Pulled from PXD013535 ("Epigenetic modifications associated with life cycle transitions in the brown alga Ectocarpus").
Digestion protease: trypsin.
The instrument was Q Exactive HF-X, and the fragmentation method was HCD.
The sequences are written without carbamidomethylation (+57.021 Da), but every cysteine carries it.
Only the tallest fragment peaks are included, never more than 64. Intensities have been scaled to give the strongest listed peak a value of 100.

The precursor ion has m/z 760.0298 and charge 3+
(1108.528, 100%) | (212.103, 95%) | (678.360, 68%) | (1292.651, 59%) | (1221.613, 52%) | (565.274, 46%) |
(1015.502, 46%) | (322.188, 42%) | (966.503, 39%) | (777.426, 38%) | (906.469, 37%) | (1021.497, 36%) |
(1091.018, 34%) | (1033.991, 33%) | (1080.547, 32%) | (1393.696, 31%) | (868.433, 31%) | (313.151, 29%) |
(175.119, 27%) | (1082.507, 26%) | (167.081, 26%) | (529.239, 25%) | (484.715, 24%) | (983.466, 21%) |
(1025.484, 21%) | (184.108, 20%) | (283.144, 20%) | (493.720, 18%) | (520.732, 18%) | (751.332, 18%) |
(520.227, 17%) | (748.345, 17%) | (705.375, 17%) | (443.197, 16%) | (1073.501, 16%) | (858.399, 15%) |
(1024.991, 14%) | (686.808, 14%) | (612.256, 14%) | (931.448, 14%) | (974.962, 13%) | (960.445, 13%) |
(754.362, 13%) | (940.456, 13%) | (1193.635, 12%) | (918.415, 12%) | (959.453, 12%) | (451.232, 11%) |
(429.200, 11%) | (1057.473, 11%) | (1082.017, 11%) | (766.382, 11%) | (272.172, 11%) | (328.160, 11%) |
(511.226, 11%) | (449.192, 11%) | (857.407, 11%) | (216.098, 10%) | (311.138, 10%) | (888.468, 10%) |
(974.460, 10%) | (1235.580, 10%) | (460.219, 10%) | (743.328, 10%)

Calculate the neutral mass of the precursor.
First m/z − 1.00728, then × 3: 2277.068 Da.

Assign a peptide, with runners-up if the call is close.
{"PNTSFSNHTALSDEVLNEFR": "99%"}

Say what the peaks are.
1108.53 [y9] | 212.10 [b2] | 678.36 [y5] | 1292.65 [y11] | 1221.61 [y10] | 565.27 [y4] | 322.19 [y2] | 777.43 [y6] | 906.47 [y7] | 1021.50 [y8] | 1091.02 [y19^2] | 1033.99 [y18^2] | 1393.70 [y12] | 313.15 [b3] | 175.12 [y1] | 1082.51 [y19-17^2] | 529.24 [b10^2] | 484.72 [b9-18^2] | 983.47 [y17^2] | 1025.48 [y18-17^2] | 184.11 [a2] | 493.72 [b9^2] | 751.33 [b14^2] | 443.20 [b8^2] | 1024.99 [y18-18^2] | 686.81 [b13^2] | 931.45 [y16-17^2] | 974.96 [y17-17^2] | 451.23 [y3] | 1057.47 [b10] | 1082.02 [y19-18^2] | 857.41 [b16^2] | 216.10 [internal NT] | 974.46 [y17-18^2]

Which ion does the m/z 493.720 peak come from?
m/z 493.720 corresponds to b9^2, i.e. the first 9 residues (PNTSFSNHT), charge 2+.

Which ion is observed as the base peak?
mz=1108.528; ion=y9; description=the last 9 residues (SDEVLNEFR), charge 1+

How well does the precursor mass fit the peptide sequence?
Calculation gives m/z 760.0293, hence an error of +0.6 ppm.

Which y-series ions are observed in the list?
y1, y2, y3, y4, y5, y6, y7, y8, y9, y10, y11, y12, y17, y18 and y19.